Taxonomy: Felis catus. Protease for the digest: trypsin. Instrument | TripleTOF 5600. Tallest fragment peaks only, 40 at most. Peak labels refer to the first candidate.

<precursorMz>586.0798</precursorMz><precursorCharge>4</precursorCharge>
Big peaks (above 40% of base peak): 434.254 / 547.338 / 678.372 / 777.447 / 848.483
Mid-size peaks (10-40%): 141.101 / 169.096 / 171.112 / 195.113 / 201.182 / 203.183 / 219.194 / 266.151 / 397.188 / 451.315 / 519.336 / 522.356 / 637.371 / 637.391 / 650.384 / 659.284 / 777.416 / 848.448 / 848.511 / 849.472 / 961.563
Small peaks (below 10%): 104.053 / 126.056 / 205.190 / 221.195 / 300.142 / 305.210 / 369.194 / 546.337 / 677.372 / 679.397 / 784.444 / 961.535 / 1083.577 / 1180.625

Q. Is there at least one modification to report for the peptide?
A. The answer is yes: an iTRAQ 8-plex tag on the N-terminus and an iTRAQ 8-plex tag on K16.

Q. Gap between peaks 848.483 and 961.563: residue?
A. It works out to 113.080, which fits leucine or isoleucine (L/I) (residue mass 113.084).

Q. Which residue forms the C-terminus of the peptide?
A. Lysine [K].

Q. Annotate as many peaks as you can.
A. y1 at 451.315, y2 at 522.356, y3 at 637.391, y4 at 784.444, y7 at 1083.577, y8 at 1180.625, b1 at 434.254, b2 at 547.338, b3 at 678.372, b4 at 777.447, b5 at 848.483, b6 at 961.563, a2 at 519.336, a3 at 650.384, int. PA-CO at 141.101, int. PA at 169.096, int. VA at 171.112, int. PP at 195.113, int. PPA at 266.151, int. PPAM at 397.188, int. PPAMFD at 659.284, immonium M at 104.053, whole tag at 305.210

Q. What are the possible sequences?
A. {"(itraq8)-ELMVALVTPPAMFDAK(itraq8)": 0.99}

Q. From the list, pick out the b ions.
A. b1, b2, b3, b4, b5 and b6.